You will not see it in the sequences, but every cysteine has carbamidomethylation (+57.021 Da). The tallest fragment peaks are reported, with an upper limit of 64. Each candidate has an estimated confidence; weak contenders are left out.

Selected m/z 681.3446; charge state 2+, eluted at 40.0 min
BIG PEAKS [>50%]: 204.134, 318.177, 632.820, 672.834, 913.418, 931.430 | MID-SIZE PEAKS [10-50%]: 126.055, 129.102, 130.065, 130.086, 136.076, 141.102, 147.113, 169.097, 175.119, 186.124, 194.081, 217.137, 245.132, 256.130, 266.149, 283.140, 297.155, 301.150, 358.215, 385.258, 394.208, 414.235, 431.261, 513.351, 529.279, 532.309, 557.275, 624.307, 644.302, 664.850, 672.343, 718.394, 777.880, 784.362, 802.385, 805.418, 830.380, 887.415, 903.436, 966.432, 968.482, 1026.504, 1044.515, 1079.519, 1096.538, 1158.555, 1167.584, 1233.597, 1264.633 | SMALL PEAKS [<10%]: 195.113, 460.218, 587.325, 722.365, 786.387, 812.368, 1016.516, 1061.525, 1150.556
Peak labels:
147.113	y1 +K
204.134	y2 +G
318.177	y3 +N
431.261	y4 +I
532.309	y5 +T
718.394	y6 +W
805.418	y7 +S
968.482	y8 +Y
1096.538	y9 +Q
1167.584	y10 +A
1264.633	y11 +P
632.820	y11(2+)
195.113	b2 +PP
266.149	b3 +A
394.208	b4 +Q
557.275	b5 +Y
644.302	b6 +S
830.380	b7 +W
931.430	b8 +T
1044.515	b9 +I
1158.555	b10 +N
129.102	y1-H2O
130.086	y1-NH3
186.124	y2-H2O
301.150	y3-NH3
414.235	y4-NH3
1079.519	y9-NH3
1150.556	y10-NH3
624.307	y11-NH3(2+)
812.368	b7-H2O
913.418	b8-H2O
1026.504	b9-H2O
529.279	a5
802.385	a7
903.436	a8
1016.516	a9
672.343	parent-H2O(2+)
672.834	parent-NH3(2+)
141.102	int(PA-CO)
169.097	int(PA)
297.155	int(PAQ)
460.218	int(PAQY)
136.076	immonium Y
Sequences that fit:
1. PPAQYSWTINGK (almost certain, 99%)
Modifications: none
Formula: C63H92N16O18
Precursor mass error: -2.1 ppm
Matched intensity: 80%
Measured neutral mass: 1360.675 Da
Stretches of unproven order: none

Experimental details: This sample is of Homo sapiens origin. Fragmentation method: HCD.